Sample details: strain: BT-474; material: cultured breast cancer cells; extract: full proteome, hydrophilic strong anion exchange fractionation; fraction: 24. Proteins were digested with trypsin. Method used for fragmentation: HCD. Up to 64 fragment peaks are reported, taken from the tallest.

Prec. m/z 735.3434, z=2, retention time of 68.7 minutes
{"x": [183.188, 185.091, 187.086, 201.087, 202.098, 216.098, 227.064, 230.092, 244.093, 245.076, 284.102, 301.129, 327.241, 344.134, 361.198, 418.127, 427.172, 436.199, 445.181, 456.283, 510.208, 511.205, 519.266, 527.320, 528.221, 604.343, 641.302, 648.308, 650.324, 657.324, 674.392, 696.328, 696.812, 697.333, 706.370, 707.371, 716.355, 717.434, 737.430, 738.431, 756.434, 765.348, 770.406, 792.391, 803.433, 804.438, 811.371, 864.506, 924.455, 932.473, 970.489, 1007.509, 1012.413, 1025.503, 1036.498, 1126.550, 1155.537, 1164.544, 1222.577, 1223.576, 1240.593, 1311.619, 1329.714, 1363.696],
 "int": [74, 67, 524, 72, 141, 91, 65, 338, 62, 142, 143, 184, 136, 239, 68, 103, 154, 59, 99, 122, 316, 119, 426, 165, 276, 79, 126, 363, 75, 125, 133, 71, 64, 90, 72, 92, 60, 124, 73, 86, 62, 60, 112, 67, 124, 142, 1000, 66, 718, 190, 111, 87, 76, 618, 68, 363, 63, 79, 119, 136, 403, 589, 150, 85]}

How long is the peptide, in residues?
Length: 11 residues.

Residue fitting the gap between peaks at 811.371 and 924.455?
Observed 113.084, residue mass 113.084, matched to leucine or isoleucine (L/I).

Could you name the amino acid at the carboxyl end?
Arginine, i.e. R.

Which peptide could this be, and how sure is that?
[Carbamyl]-WNTTLYEGTWR
Estimated probability: 0.99

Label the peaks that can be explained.
202.098 is a(1) | 216.098 is int. NT | 230.092 is b(1) | 344.134 is b(2) | 361.198 is y(2) | 427.172 is b(3)-H2O | 445.181 is b(3) | 519.266 is y(4) | 528.221 is b(4)-H2O | 641.302 is b(5)-H2O | 648.308 is y(5) | 811.371 is y(6) | 924.455 is y(7) | 1025.503 is y(8) | 1126.550 is y(9) | 1222.577 is y(10)-H2O | 1223.576 is y(10)-NH3 | 1240.593 is y(10)

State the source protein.
Calpain-1 catalytic subunit (CAPN1, P07384), residues 366 to 376.

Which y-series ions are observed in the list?
y2, y4, y5, y6, y7, y8, y9 and y10.

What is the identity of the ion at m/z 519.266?
m/z 519.266: y(4), the last 4 residues (GTWR), charge 1+.

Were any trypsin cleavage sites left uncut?
It has none.